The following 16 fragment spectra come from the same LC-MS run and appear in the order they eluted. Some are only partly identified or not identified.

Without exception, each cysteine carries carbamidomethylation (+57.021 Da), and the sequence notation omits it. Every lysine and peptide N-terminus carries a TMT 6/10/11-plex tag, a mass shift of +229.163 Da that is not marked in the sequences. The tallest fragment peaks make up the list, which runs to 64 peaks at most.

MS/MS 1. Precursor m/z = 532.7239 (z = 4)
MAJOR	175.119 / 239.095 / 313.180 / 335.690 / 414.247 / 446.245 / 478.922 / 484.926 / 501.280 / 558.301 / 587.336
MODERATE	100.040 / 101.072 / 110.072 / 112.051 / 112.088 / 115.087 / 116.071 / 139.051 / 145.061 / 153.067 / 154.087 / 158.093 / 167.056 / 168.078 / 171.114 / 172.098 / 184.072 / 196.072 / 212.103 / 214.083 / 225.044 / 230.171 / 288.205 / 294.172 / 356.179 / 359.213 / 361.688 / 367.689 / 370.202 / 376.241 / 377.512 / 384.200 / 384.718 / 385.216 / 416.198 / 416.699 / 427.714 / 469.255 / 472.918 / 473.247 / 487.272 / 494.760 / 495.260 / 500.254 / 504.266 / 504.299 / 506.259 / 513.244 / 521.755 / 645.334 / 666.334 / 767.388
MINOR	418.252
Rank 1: SPSPT(+79.97)ECCHM(+15.99)APWSR (confidence 30%); or SPSPTECCHM(+15.99)APWS(+79.97)R (confidence 20%); or SPS(+79.97)PTECCHM(+15.99)APWSR (confidence 5%)
The peaks do not settle the modification site.
Neutral mass: 2126.866 Da
Assigned peaks for the first candidate: imm H (110.072) | imm R-NH3 (112.088) | y1-NH3 (158.093) | y1 (175.119) | tag ion (230.171) | b2 (414.247) | b3 (501.280)

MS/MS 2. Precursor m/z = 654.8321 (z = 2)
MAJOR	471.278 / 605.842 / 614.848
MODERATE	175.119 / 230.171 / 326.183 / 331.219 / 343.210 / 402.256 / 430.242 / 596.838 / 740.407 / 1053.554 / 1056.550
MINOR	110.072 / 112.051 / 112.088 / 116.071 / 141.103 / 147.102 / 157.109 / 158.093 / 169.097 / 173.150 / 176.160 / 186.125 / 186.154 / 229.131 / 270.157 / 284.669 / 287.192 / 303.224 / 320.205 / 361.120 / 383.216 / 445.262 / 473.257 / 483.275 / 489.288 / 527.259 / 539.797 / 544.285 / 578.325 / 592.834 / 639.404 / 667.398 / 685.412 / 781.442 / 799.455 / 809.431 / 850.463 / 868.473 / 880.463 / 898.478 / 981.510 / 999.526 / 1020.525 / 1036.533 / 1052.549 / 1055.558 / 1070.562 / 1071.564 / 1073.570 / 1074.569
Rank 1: TAS(+79.97)PVNSPAR (confidence 99%)
Calculated monoisotopic mass: 1307.6438 Da
Error: +4.5 ppm
Species: Mus musculus
Neutral mass: 1307.650 Da
Order not shown by the fragments: P4-V5, P8-A9
Assigned peaks: imm R-NH3 (112.088) | int. PA-CO (141.103) | y1-H2O (157.109) | y1-NH3 (158.093) | int. PA (169.097) | y1 (175.119) | y2-NH3 (229.131) | tag ion (230.171) | a1 (303.224) | y3-NH3 (326.183) | b1 (331.219) | y3 (343.210) | b2 (402.256) | y4 (430.242) | b3-H3PO4 (471.278) | y5-NH3 (527.259) | y5 (544.285) | parent-H3PO4^2+ (605.842) | b5-H3PO4 (667.398) | y7 (740.407) | b6-H3PO4 (781.442) | y8-H3PO4 (809.431) | b7-H3PO4 (868.473) | y9-H3PO4 (880.463)

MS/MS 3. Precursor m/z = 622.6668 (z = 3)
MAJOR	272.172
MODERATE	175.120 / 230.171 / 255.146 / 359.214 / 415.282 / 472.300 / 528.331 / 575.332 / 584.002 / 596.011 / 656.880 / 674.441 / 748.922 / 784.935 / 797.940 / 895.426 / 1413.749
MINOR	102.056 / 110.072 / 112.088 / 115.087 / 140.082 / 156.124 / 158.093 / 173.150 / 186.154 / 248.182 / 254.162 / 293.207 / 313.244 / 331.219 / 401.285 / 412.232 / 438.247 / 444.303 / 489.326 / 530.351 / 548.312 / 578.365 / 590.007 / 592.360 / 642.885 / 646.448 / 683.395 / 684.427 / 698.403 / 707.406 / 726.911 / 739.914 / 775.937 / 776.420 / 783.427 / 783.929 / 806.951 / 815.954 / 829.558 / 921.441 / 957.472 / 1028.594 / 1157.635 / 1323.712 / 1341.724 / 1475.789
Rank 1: ELKPEQETT(+79.97)PR (confidence 90%); or ELKPEQET(+79.97)TPR (confidence 5%)
The peaks do not settle the modification site.
Calculated monoisotopic mass: 1864.9701 Da
Error: +4.5 ppm
Species: Mus musculus
Neutral mass: 1864.979 Da
Order not shown by the fragments: P4-E5
Assigned peaks for the first candidate: imm E (102.056) | imm R-NH3 (112.088) | y1-NH3 (158.093) | y1 (175.120) | tag ion (230.171) | y2-H2O (254.162) | y2-NH3 (255.146) | y2 (272.172) | a1 (331.219) | b1 (359.214) | b3^2+ (415.282) | a2 (444.303) | b2 (472.300) | b5^2+ (528.331) | parent-H3PO4^3+ (590.007) | b6^2+ (592.360) | b7^2+ (656.880) | b8-H2O^2+ (698.403) | b8^2+ (707.406) | b9-H3PO4^2+ (748.922) | b3 (829.558)

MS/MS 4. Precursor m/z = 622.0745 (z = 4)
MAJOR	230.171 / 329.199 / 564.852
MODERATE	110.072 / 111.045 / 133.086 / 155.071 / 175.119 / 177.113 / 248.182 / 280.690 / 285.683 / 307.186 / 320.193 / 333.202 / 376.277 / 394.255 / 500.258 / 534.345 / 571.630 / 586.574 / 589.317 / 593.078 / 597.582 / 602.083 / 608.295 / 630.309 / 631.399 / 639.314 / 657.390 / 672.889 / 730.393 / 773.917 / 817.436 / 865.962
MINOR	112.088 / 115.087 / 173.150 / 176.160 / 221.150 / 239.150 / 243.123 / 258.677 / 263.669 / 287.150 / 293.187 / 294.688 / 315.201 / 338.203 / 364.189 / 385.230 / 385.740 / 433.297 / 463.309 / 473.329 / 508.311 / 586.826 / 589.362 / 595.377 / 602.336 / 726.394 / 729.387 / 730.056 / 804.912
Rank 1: RTTS(+79.97)PSSDTDLLDRPASK (confidence 80%); or RTT(+79.97)SPSSDTDLLDRPASK (confidence 15%); or RT(+79.97)TSPSSDTDLLDRPASK (confidence 5%)
The peaks do not settle the modification site.
Species: Mus musculus
Neutral mass: 2484.269 Da
Assigned peaks for the first candidate: imm R-NH3 (112.088) | tag ion (230.171) | b3-H2O^2+ (285.683) | b3^2+ (294.688) | b4-H3PO4^2+ (329.199) | y1 (376.277) | y5-NH3^2+ (385.740) | y5^2+ (394.255) | y2 (463.309) | y7^2+ (508.311) | y3 (534.345) | y8^2+ (564.852) | parent-H3PO4^4+ (597.582) | b10-H3PO4^2+ (630.309) | y4 (631.399) | b4-H3PO4 (657.390) | y10^2+ (672.889) | y12^2+ (773.917) | y13^2+ (817.436) | y14^2+ (865.962)

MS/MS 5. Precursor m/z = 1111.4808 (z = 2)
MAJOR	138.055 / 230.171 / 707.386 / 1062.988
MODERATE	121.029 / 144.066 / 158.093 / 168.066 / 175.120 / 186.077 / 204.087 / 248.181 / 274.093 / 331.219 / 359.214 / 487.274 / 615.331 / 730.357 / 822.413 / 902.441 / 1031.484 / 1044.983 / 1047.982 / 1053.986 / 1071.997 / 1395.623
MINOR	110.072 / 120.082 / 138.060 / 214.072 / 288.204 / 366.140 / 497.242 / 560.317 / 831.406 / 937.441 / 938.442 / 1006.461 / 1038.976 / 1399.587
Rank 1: EQQDTAESS(+79.97)DDFGSQLR (confidence 85%); or EQQDTAES(+79.97)SDDFGSQLR (confidence 10%)
The peaks do not settle the modification site.
Calculated monoisotopic mass: 2220.9375 Da
Error: +4.3 ppm
Species: Mus musculus
Neutral mass: 2220.947 Da
Order not shown by the fragments: S8-S9, G13-Q15
Assigned peaks for the first candidate: imm F (120.082) | y1-NH3 (158.093) | y1 (175.120) | tag ion (230.171) | y2 (288.204) | a1 (331.219) | b1 (359.214) | b2 (487.274) | y5 (560.317) | b3 (615.331) | y6 (707.386) | b4 (730.357) | y7 (822.413) | b5 (831.406) | b6 (902.441) | y8 (937.441) | y8 iso1 (938.442) | y9-H3PO4 (1006.461) | b7 (1031.484)

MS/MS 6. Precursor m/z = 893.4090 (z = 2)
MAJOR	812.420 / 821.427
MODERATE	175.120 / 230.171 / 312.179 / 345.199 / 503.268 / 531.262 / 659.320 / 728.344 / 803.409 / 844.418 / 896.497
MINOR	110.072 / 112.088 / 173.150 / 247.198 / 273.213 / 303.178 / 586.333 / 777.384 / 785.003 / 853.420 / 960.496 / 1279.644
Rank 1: DGEQS(+79.97)PNVSLM(+15.99)QR (confidence 98%)
Calculated monoisotopic mass: 1784.7967 Da
Error: +3.8 ppm
Species: Mus musculus
Neutral mass: 1784.803 Da
Order not shown by the fragments: G2-E3, P6-M11
Assigned peaks: imm R-NH3 (112.088) | y1 (175.120) | tag ion (230.171) | y2 (303.178) | b1 (345.199) | a3 (503.268) | b3 (531.262) | y5-CH4SO (586.333) | b4 (659.320) | b5-H3PO4 (728.344) | parent-H3PO4^2+ (844.418) | y8-CH4SO (896.497) | y8 (960.496)

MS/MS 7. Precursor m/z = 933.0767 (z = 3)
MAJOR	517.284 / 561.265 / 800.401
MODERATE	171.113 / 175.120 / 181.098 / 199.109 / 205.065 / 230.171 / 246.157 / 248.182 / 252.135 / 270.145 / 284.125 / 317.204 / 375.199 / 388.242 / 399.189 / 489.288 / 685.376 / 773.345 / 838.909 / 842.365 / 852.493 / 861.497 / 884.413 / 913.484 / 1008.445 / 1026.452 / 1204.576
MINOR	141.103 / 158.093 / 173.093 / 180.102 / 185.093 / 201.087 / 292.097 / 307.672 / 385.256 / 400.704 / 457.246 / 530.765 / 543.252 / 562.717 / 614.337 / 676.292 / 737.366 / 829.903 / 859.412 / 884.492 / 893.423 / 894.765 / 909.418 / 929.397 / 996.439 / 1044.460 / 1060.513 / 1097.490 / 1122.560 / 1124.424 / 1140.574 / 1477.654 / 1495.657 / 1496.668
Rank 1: SAEPADLM(+15.99)GSPTAEAPSS(+79.97)PDGEEAR (confidence 95%)
Calculated monoisotopic mass: 2796.2000 Da
Error: +3.0 ppm
Species: Mus musculus
Neutral mass: 2796.208 Da
Order not shown by the fragments: G9-S10, P11-A15, P16-S18, G21-E22
Assigned peaks: y1-NH3 (158.093) | int. PT-CO (171.113) | int. TA (173.093) | y1 (175.120) | int. PT-H2O (181.098) | int. SP (185.093) | int. PT (199.109) | int. AE (201.087) | int. M(+15.99)G (205.065) | tag ion (230.171) | y2 (246.157) | int. PTA-H2O (252.135) | int. PTA (270.145) | int. PAD (284.125) | int. M(+15.99)GS (292.097) | b1 (317.204) | y3 (375.199) | b2 (388.242) | int. PTAE (399.189) | a3 (489.288) | b3 (517.284) | y5-H2O (543.252) | y5 (561.265) | y10^2+ (562.717) | b4 (614.337) | y6 (676.292) | b5 (685.376) | y7 (773.345) | b6 (800.401) | y8-H3PO4 (842.365) | b7 (913.484) | y9-H3PO4 (929.397) | y10-H3PO4 (1026.452) | b8 (1060.513) | y11-H3PO4 (1097.490) | y10 (1124.424) | b10-CH4SO (1140.574) | b10 (1204.576)

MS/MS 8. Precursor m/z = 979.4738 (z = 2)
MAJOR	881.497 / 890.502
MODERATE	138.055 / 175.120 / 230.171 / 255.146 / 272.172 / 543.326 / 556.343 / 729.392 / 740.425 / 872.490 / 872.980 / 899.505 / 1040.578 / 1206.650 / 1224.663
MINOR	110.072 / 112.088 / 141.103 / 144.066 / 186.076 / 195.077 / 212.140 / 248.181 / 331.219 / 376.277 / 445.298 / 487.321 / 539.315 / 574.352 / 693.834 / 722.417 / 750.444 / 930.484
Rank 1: TRS(+79.97)PS(+79.97)PTLGESLAPR (confidence 95%)
Calculated monoisotopic mass: 1956.9274 Da
Error: +2.9 ppm
Species: Mus musculus
Neutral mass: 1956.933 Da
Order not shown by the fragments: S3-S5, P6-L8, G9-E10, S11-A13
Assigned peaks: imm R-NH3 (112.088) | y1 (175.120) | tag ion (230.171) | y2-NH3 (255.146) | y2 (272.172) | b1 (331.219) | b2 (487.321) | y5 (543.326) | b3-H3PO4 (556.343) | y7 (729.392) | parent-H3PO4^2+ (930.484) | y10 (1040.578) | y12-H3PO4 (1206.650)

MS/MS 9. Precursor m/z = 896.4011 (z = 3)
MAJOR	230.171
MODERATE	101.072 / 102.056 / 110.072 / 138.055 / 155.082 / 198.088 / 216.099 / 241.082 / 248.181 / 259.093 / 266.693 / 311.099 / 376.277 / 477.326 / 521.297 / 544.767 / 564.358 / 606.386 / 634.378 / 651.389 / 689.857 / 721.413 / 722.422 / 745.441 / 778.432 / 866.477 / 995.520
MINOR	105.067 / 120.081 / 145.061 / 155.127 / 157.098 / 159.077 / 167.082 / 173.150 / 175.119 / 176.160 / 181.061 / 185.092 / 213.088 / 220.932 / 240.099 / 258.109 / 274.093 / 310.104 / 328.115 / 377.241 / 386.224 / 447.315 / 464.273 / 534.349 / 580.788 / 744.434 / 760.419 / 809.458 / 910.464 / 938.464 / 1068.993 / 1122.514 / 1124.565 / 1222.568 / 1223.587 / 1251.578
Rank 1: FSGISGCS(+79.97)DGASQEEGSASSTK (confidence 70%); or FSGISGCSDGAS(+79.97)QEEGSASSTK (confidence 25%)
The peaks do not settle the modification site.
Species: Mus musculus
Neutral mass: 2686.181 Da
Assigned peaks for the first candidate: imm Q (101.072) | imm E (102.056) | imm F (120.081) | int. SG (145.061) | int. AS (159.077) | int. SQ-H2O (198.088) | int. SQ (216.099) | tag ion (230.171) | int. QE-H2O (240.099) | int. EE-H2O (241.082) | int. QE (258.109) | int. EE (259.093) | y1 (376.277) | b1 (377.241) | b2 (464.273) | y2 (477.326) | b3 (521.297) | y3 (564.358) | a4 (606.386) | b4 (634.378) | y4 (651.389) | b5 (721.413) | y5 (722.422) | b6-H2O (760.419) | b6 (778.432) | y6 (809.458) | y7 (866.477) | a7 (910.464) | b7 (938.464) | y8 (995.520) | b9-H3PO4 (1122.514) | y9 (1124.565)

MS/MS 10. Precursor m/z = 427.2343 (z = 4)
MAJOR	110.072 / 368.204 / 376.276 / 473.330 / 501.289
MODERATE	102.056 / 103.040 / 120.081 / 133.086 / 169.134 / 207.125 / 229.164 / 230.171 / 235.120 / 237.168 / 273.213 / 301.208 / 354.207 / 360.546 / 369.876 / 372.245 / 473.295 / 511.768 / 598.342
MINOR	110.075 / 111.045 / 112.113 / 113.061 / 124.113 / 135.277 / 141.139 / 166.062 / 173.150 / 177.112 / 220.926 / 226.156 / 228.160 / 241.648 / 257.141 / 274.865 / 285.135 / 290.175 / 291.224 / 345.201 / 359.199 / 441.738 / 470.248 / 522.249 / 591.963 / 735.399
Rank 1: AAEPHFGT(+79.97)LPK (confidence 99%)
Calculated monoisotopic mass: 1704.9006 Da
Error: +4.4 ppm
Species: Mus musculus
Neutral mass: 1704.908 Da
Order not shown by the fragments: T8-L9
Assigned peaks: imm E (102.056) | imm H (110.072) | imm F (120.081) | int. PH-CO (207.125) | tag ion (230.171) | int. PH (235.120) | y2^2+ (237.168) | int. HF-CO (257.141) | a1 (273.213) | int. HF (285.135) | b1 (301.208) | b5-H2O^2+ (359.199) | b5^2+ (368.204) | b2 (372.245) | y1 (376.276) | b6^2+ (441.738) | b7^2+ (470.248) | a3 (473.295) | y2 (473.330) | b3 (501.289) | b8-H3PO4^2+ (511.768) | b4 (598.342) | b5 (735.399)

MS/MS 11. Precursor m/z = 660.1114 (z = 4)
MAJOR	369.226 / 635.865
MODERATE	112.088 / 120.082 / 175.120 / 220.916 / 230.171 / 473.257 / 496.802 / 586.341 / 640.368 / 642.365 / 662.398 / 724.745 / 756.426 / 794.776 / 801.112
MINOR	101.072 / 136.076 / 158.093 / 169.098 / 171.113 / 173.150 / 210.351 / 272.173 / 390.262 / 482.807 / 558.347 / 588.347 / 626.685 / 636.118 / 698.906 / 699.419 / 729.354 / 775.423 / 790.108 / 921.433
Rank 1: GKYGQFSGLNPGGRPIT(+79.97)PPR (confidence 90%)
Calculated monoisotopic mass: 2636.3994 Da
Error: +6.5 ppm
Species: Mus musculus
Neutral mass: 2636.416 Da
Order not shown by the fragments: G1-Q5, F6-G8, N10-R14, P15-T17
Assigned peaks: imm Q (101.072) | imm R-NH3 (112.088) | imm F (120.082) | imm Y (136.076) | y1-NH3 (158.093) | y1 (175.120) | tag ion (230.171) | y2 (272.173) | y3 (369.226) | b5^2+ (496.802) | b14^3+ (626.685) | b8^2+ (642.365) | y6-H3PO4 (662.398) | b9^2+ (698.906)

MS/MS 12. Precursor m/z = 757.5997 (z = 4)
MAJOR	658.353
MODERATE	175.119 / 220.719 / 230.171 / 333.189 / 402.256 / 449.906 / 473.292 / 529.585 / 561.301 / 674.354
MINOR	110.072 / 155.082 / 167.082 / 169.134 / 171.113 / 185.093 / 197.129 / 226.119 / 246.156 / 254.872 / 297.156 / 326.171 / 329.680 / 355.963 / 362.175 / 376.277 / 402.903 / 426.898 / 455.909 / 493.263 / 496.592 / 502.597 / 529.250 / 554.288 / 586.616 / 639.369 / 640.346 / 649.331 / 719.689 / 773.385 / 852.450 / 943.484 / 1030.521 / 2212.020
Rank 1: TAAPS(+79.97)PDRRDSAS(+79.97)PGAASGLDPLDSAR (confidence 65%); or TAAPS(+79.97)PDRRDS(+79.97)ASPGAASGLDPLDSAR (confidence 15%); or TAAPSPDRRDS(+79.97)AS(+79.97)PGAASGLDPLDSAR (confidence 5%)
The peaks do not settle the modification site.
Species: Mus musculus
Neutral mass: 3026.370 Da
Assigned peaks for the first candidate: int. PG (155.082) | int. GL (171.113) | y1 (175.119) | int. PGA (226.119) | tag ion (230.171) | y2 (246.156) | int. PGAA (297.156) | int. LDP (326.171) | y6^2+ (329.680) | y3 (333.189) | b2 (402.256) | b3 (473.292) | y5 (561.301) | b5-H3PO4 (639.369) | y6-H2O (640.346) | y6 (658.353) | y7 (773.385) | y9 (943.484) | y10 (1030.521)

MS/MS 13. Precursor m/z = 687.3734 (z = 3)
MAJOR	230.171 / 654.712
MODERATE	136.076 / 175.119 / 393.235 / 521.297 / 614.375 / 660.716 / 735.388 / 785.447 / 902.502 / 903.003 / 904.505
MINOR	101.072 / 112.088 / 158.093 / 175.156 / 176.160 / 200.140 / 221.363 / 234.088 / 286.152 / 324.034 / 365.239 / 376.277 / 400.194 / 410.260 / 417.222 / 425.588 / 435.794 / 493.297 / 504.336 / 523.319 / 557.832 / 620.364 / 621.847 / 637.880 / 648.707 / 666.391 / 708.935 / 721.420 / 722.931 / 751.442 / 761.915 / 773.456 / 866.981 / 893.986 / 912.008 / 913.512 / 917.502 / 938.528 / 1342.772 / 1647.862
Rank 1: YQVDLS(+79.97)KGLTNQR (confidence 99%)
Calculated monoisotopic mass: 2059.0869 Da
Error: +5.6 ppm
Species: Mus musculus
Neutral mass: 2059.098 Da
Order not shown by the fragments: L5-S6, K7-T10, N11-Q12
Assigned peaks: imm Q (101.072) | imm R-NH3 (112.088) | imm Y (136.076) | y1-NH3 (158.093) | y1 (175.119) | tag ion (230.171) | y2-NH3 (286.152) | a1 (365.239) | b1 (393.235) | y3-NH3 (400.194) | y3 (417.222) | a2 (493.297) | b2 (521.297) | y7^2+ (523.319) | y8-H3PO4^2+ (557.832) | y9-H3PO4^2+ (614.375) | b3 (620.364) | b7-H3PO4^2+ (637.880) | parent-H3PO4^3+ (654.712) | b8-H3PO4^2+ (666.391) | y11-H3PO4^2+ (721.420) | b9-H3PO4^2+ (722.931) | b4 (735.388) | b10-H3PO4^2+ (773.456) | y12-H3PO4^2+ (785.447) | b6-H3PO4 (917.502) | y10-H3PO4 (1342.772)

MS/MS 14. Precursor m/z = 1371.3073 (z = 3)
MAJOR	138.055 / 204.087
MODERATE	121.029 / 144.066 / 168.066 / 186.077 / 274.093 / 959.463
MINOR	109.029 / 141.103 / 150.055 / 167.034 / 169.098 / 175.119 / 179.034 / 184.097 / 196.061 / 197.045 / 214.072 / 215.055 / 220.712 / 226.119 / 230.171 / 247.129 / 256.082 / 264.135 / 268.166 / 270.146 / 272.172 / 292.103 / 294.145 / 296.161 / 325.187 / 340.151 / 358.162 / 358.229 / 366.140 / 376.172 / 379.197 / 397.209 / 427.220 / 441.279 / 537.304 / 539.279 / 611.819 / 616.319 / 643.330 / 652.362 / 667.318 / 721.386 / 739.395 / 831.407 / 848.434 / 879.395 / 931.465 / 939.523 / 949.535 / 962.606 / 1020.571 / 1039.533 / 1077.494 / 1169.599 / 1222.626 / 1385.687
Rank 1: QEESQQPLTDLSPAGVTVLGAFGDS(+79.97)PTPTPDHEEPR (confidence 30%); or QEESQQPLTDLS(+79.97)PAGVTVLGAFGDSPTPTPDHEEPR (confidence 25%); or QEESQQPLTDLSPAGVTVLGAFGDSPT(+79.97)PTPDHEEPR (confidence 20%)
The peaks do not settle the modification site.
Neutral mass: 4110.900 Da
Assigned peaks for the first candidate: y1 (175.119) | tag ion (230.171) | y2 (272.172) | b1 (358.229) | b3 (616.319) | y5 (667.318) | b5 (831.407) | y7 (879.395) | a6 (931.465) | b6 (959.463) | y9 (1077.494) | b8 (1169.599) | b10 (1385.687)

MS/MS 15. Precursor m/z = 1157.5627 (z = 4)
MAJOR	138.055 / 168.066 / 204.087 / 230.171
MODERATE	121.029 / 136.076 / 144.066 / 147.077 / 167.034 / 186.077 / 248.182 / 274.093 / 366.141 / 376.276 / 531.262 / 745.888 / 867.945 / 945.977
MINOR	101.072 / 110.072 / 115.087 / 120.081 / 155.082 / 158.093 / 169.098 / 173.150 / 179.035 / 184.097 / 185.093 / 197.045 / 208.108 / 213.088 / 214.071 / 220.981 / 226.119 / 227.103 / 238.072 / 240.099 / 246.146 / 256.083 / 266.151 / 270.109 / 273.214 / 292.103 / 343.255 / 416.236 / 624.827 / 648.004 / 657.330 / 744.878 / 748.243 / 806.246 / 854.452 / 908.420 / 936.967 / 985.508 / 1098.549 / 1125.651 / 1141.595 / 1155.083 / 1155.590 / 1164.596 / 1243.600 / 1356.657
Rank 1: ADDTFEALRIEPFSS(+79.97)PPELPDVM(+15.99)KPQDSGGSANEQAVQ (confidence 45%); or ADDTFEALRIEPFS(+79.97)SPPELPDVM(+15.99)KPQDSGGSANEQAVQ (confidence 10%)
The peaks do not settle the modification site.
Neutral mass: 4626.222 Da
Assigned peaks for the first candidate: imm Q (101.072) | imm F (120.081) | y1 (147.077) | tag ion (230.171) | y2 (246.146) | a1 (273.214) | b2 (416.236) | b3 (531.262) | b9^2+ (624.827) | b11^2+ (745.888) | b13^2+ (867.945) | b6 (908.420) | b15-H3PO4^2+ (945.977)

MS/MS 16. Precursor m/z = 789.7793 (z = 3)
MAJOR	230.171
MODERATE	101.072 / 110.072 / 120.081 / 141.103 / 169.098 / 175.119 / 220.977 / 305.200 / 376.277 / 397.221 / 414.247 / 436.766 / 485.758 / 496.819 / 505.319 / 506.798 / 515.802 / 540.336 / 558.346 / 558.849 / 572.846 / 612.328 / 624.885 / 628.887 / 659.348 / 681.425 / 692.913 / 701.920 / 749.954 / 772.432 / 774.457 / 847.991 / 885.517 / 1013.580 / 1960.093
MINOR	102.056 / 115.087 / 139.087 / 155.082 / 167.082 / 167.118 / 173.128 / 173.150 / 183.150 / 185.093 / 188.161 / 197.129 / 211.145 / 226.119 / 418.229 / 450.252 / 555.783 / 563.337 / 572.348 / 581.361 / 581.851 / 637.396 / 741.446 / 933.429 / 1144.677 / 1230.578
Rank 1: S(+79.97)KSEASLLQLLSGTPAAR (confidence 70%); or SKS(+79.97)EASLLQLLSGTPAAR (confidence 30%)
The peaks do not settle the modification site.
Species: Mus musculus
Neutral mass: 2366.316 Da
Assigned peaks for the first candidate: imm Q (101.072) | imm E (102.056) | y1 (175.119) | tag ion (230.171) | y4-NH3 (397.221) | y4 (414.247) | b4-H3PO4^2+ (436.766) | b4^2+ (485.758) | b6-H3PO4^2+ (515.802) | b6-H2O^2+ (555.783) | b7-H3PO4^2+ (572.348) | b7-H3PO4^2+ iso1 (572.846) | b7-H2O^2+ (612.328) | b8-H3PO4^2+ (628.887) | y7 (659.348) | b9-H3PO4^2+ (692.913) | y8 (772.432) | y9 (885.517) | y10 (1013.580)

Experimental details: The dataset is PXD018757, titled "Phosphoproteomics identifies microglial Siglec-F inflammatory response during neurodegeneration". In terms of species, the sample is from Mus musculus. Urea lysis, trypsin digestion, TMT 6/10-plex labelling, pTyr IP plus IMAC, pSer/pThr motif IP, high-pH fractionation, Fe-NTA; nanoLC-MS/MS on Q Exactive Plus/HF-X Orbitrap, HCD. Recorded for this sample: method: TMT labelled, phosphopeptide enrichment, LC-MS/MS. Digested with trypsin. Ion dissociation was performed by HCD.